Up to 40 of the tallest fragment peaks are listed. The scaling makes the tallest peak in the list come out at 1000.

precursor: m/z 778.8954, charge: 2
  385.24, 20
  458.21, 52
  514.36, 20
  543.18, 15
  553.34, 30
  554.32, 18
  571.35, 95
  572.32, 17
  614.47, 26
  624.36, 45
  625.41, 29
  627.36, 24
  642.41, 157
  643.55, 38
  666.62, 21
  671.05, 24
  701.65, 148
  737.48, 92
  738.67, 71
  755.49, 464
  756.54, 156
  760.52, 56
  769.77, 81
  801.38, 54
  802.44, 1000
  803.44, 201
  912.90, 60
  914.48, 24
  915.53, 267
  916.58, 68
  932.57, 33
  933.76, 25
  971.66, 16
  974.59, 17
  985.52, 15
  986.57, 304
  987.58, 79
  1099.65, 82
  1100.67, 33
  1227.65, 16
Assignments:
- y7, 802.44
- y8 +L, 915.53
- y9 +A, 986.57
- y10 +I, 1099.65
- y11 +Q, 1227.65
- y12²⁺ +I, 671.05
- b5, 571.35
- b6 +A, 642.41
- b7 +L, 755.49
- b5-H2O, 553.34
- b6-H2O, 624.36
- b7-H2O, 737.48
- precursor-H2O²⁺, 769.77
- b5 M+1, 572.32
- b6 M+1, 643.55
- b7 M+1, 756.54
- y7 M+1, 803.44
- y8 M+1, 916.58
- y9 M+1, 987.58
- y10 M+1, 1100.67
Possible peptides:
1. TDIQIALPSGC[Carbamidomethyl]YGR[Label:13C(6)] 90%
PTMs: carbamidomethylation on C11 and a heavy SILAC label on R14
Chemical formula: C60[13C]6H107N19O22S
Calculated mass: 1555.7760 Da
Matched intensity: 81%
Bond coverage: 6 of 13
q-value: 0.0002
Protein: Deoxyuridine 5'-triphosphate nucleotidohydrolase, mitochondrial (DUT, P33316)
Position in protein: 156-169
Organism: Homo sapiens
Precursor neutral mass: 1555.776 Da

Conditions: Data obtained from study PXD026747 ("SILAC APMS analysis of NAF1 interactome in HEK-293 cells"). The sample originates from Homo sapiens. Experimental condition: strain: Flp-In T-REx 293; material: cells; time: 3 h induction. enzyme=trypsin. Run on LTQ Orbitrap Elite. The fragment scans are low resolution (about ±0.5 m/z).